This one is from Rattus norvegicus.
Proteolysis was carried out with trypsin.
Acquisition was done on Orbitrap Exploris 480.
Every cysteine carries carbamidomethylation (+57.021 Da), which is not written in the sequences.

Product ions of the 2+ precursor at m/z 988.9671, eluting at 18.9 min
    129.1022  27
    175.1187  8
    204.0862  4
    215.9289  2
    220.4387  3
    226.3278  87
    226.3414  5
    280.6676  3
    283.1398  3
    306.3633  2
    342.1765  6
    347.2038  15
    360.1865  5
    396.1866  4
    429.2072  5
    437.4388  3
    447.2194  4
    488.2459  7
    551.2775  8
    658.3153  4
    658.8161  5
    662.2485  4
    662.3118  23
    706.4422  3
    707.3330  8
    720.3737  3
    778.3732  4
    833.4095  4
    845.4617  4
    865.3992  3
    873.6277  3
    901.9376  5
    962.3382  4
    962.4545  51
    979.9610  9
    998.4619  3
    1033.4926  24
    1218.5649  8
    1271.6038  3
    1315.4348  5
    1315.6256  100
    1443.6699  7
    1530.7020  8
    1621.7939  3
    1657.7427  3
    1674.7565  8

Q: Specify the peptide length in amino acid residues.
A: 21 residues.

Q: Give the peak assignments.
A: 175.12 -> y1 | 347.20 -> y3 | 707.33 -> y7 | 778.37 -> y8 | 865.40 -> y9 | 962.45 -> y10 | 1033.49 -> y11 | 1218.56 -> y13 | 1315.63 -> y14 | 658.32 -> y14++ | 1443.67 -> y15 | 1530.70 -> y16 | 1674.76 -> y18 | 901.94 -> y19++ | 360.19 -> b4 | 447.22 -> b5 | 662.31 -> b7 | 1657.74 -> y18-NH3 | 342.18 -> b4-H2O | 429.21 -> b5-H2O | 998.46 -> b11-NH3 | 979.96 -> prec-H2O++ | 283.14 -> QPG internal | 658.82 -> y14++ iso1

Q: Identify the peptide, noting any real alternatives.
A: SSKGSSQPGQAPSAGTSDTAR - 0.99

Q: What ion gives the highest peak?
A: m/z 1315.6256, ion y14, the last 14 residues (PGQAPSAGTSDTAR), charge 1+.

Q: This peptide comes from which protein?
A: Breast carcinoma-amplified sequence 1 homolog (Bcas1, Q3ZB98), residues 339 to 359.